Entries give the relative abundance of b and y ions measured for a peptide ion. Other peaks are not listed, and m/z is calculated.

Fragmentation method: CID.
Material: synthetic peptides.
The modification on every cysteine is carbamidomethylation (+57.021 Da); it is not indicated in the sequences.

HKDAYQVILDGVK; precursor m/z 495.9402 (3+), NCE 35
147.113	2	y_1
226.616	1	b_4^2+
246.181	1	y_2
266.160	1	y_5^2+
266.161	1	b_2
303.203	26	y_3
308.148	7	b_5^2+
322.703	8	y_6^2+
372.177	26	b_6^2+
372.237	26	y_7^2+
381.188	1	b_3
418.230	19	y_4
421.711	53	b_7^2+
436.266	4	y_8^2+
452.225	3	b_4
478.253	30	b_8^2+
517.798	1	y_9^2+
531.314	57	y_5
534.795	6	b_9^2+
553.316	1	y_10^2+
592.309	34	b_10^2+
615.289	13	b_5
620.820	4	b_11^2+
644.398	100	y_6
670.354	8	b_12^2+
674.877	4	y_12^2+
743.347	90	b_6
743.466	90	y_7
842.416	8	b_7
871.525	5	y_8
955.500	1	b_8
1034.588	1	y_9
1068.584	1	b_9
1105.625	1	y_10
1220.652	1	y_11
1240.632	1	b_11

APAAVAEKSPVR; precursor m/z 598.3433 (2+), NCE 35
169.097	2	b_2
175.119	3	y_1
240.134	20	b_3
274.187	1	y_2
311.171	23	b_4
358.208	1	y_6^2+
371.240	16	y_3
393.727	3	y_7^2+
410.240	21	b_5
413.227	1	b_9^2+
443.261	7	y_8^2+
458.272	58	y_4
461.753	1	b_10^2+
478.780	22	y_9^2+
481.277	11	b_6
511.287	7	b_11^2+
514.298	18	y_10^2+
562.825	56	y_11^2+
586.367	37	y_5
610.320	18	b_7
715.410	37	y_6
738.414	18	b_8
786.447	100	y_7
825.446	9	b_9
885.515	37	y_8
922.499	1	b_10
956.552	16	y_9
1021.568	8	b_11
1027.589	16	y_10
1124.642	1	y_11

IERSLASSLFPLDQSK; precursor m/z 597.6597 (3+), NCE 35
234.145	1	y_2
239.119	1	y_4^2+
243.134	1	b_2
295.661	1	y_5^2+
300.179	1	b_5^2+
335.698	1	b_6^2+
344.187	26	y_6^2+
362.203	1	y_3
379.214	1	b_7^2+
399.235	1	b_3
417.721	27	y_7^2+
422.730	4	b_8^2+
474.263	2	y_8^2+
477.230	4	y_4
479.272	30	b_9^2+
486.267	1	b_4
517.779	3	y_9^2+
552.806	78	b_10^2+
561.295	2	y_10^2+
590.314	4	y_5
601.332	1	b_11^2+
653.356	1	y_12^2+
657.874	3	b_12^2+
670.388	3	b_6
687.367	100	y_6
696.872	1	y_13^2+
715.388	2	b_13^2+
757.420	2	b_7
774.923	1	y_14^2+
779.417	3	b_14^2+
822.933	3	b_15^2+
834.436	37	y_7
844.452	6	b_8
947.520	2	y_8
957.536	15	b_9
1034.552	1	y_9
1104.605	11	b_10
1121.584	1	y_10

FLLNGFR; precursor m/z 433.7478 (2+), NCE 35
175.119	1	y_1
247.130	1	y_4^2+
261.160	39	b_2
303.672	3	y_5^2+
322.187	2	y_2
360.214	1	y_6^2+
374.244	7	b_3
379.209	8	y_3
488.287	3	b_4
493.252	23	y_4
545.308	1	b_5
606.336	100	y_5
692.377	1	b_6
719.420	4	y_6

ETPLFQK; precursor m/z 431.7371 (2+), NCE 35
147.113	2	y_1
231.098	6	b_2
275.171	18	y_2
316.692	100	y_5^2+
367.216	1	y_6^2+
441.234	1	b_4
535.324	4	y_4
588.303	1	b_5
632.377	26	y_5
716.361	1	b_6
733.424	1	y_6

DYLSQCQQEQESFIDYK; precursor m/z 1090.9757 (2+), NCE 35
310.176	11	y_2
392.182	8	b_3
425.203	55	y_3
479.214	7	b_4
515.248	1	y_8^2+
538.287	37	y_4
607.272	7	b_5
685.356	34	y_5
707.828	1	y_11^2+
767.303	11	b_6
772.388	73	y_6
787.843	12	y_12^2+
851.872	19	y_13^2+
895.361	100	b_7
895.388	100	y_14^2+
901.430	39	y_7
951.931	66	y_15^2+
1023.420	21	b_8
1029.489	43	y_8
1033.462	8	y_16^2+
1152.463	24	b_9
1158.531	42	y_9
1280.521	19	b_10
1286.590	35	y_10
1409.564	38	b_11
1414.649	27	y_11
1496.596	17	b_12
1574.679	51	y_12
1643.664	23	b_13
1702.738	9	y_13
1756.748	56	b_14
1789.770	11	y_14
1871.775	23	b_15

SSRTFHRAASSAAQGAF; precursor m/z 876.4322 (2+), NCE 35
294.145	1	y_3
331.172	10	b_3
422.203	3	y_4
432.220	8	b_4
472.246	2	b_8^2+
493.241	8	y_5
507.765	2	b_9^2+
518.762	1	y_11^2+
551.281	9	b_10^2+
564.278	3	y_6
579.289	7	b_5
594.797	3	b_11^2+
630.316	16	b_12^2+
651.310	8	y_7
665.834	41	b_13^2+
711.350	5	y_14^2+
716.347	31	b_6
729.863	28	b_14^2+
738.342	7	y_8
758.374	44	b_15^2+
789.400	27	y_15^2+
793.893	100	b_16^2+
809.379	4	y_9
832.916	18	y_16^2+
880.416	1	y_10
943.486	4	b_8
1014.523	3	b_9
1036.517	22	y_11
1101.555	1	b_10
1173.576	19	y_12
1188.587	1	b_11
1259.624	2	b_12
1320.644	17	y_13
1330.661	1	b_13
1421.692	23	y_14

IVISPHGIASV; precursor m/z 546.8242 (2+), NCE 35
205.118	6	y_2
213.160	39	b_2
276.155	3	y_3
292.164	1	y_6^2+
324.197	1	b_6^2+
326.244	13	b_3
340.690	1	y_7^2+
352.708	1	b_7^2+
384.206	1	y_8^2+
389.239	1	y_4
409.250	1	b_8^2+
413.276	6	b_4
440.748	93	y_9^2+
444.769	2	b_9^2+
446.261	1	y_5
488.285	12	b_10^2+
490.282	5	y_10^2+
510.329	1	b_5
583.320	4	y_6
647.388	2	b_6
680.373	16	y_7
704.409	1	b_7
767.405	52	y_8
817.493	7	b_8
880.489	100	y_9
888.530	12	b_9
975.562	4	b_10
979.557	2	y_10

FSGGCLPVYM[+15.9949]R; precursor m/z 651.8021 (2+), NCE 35
235.108	2	b_2
292.129	1	b_3
322.154	3	y_2
341.173	1	y_5^2+
349.151	2	b_4
397.715	1	y_6^2+
477.730	2	y_7^2+
485.218	13	y_3
506.241	1	y_8^2+
509.181	6	b_5
534.752	9	y_9^2+
578.268	7	y_10^2+
584.286	3	y_4
622.265	27	b_6
681.339	100	y_5
719.318	1	b_7
794.423	23	y_6
818.387	8	b_8
954.454	8	y_7
981.450	3	b_9
1011.475	4	y_8
1068.496	10	y_9
1128.485	3	b_10
1155.529	1	y_10